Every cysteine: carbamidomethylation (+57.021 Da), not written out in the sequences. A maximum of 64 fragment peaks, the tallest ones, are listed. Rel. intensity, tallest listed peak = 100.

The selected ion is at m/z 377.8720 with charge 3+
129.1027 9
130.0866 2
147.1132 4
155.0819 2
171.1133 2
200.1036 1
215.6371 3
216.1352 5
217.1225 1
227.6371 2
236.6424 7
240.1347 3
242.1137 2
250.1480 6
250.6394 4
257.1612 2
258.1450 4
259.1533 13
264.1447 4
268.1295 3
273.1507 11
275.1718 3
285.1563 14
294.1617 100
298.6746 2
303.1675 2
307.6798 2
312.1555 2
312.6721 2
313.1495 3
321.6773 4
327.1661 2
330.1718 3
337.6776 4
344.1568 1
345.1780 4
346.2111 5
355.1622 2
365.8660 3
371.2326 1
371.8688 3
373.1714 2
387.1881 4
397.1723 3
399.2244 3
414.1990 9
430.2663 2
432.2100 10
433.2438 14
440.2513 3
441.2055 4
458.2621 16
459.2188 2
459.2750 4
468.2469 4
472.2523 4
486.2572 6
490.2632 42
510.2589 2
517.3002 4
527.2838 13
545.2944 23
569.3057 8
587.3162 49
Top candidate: SKELSPGSAQK, 99%
Chemical formula: C47H82N14O18
Matched intensity: 77%
Bond coverage: 9 of 10
Protein match: Rho GTPase-activating protein 44 (ARHGAP44, Q17R89)
Protein positions: 592-602
Order not shown by the fragments: S1-K2
Peak annotations: y1-H2O at 129.1027; y1-NH3 at 130.0866; y1 at 147.1132; PG internal at 155.0819; AQ internal at 200.1036; b2 at 216.1352; y4++ at 217.1225; SPG internal at 242.1137; y2-H2O at 257.1612; y2-NH3 at 258.1450; b5-H2O++ at 264.1447; b5++ at 273.1507; y2 at 275.1718; y6-H2O++ at 285.1563; y6++ at 294.1617; b6-H2O++ at 312.6721; PGSA internal at 313.1495; b6++ at 321.6773; b3-H2O at 327.1661; y7++ at 337.6776; GSAQ internal at 344.1568; b3 at 345.1780; y3 at 346.2111; KEL internal at 371.2326; parent-H2O+++ at 371.8688; a4 at 430.2663; y4 at 433.2438; b4-H2O at 440.2513; b4 at 458.2621; y5-H2O at 472.2523; y5 at 490.2632; a5 at 517.3002; b5-H2O at 527.2838; b5 at 545.2944; y6-H2O at 569.3057; y6 at 587.3162

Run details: This sample is of Homo sapiens origin. Digested with trypsin. The spectra were recorded with HCD fragmentation.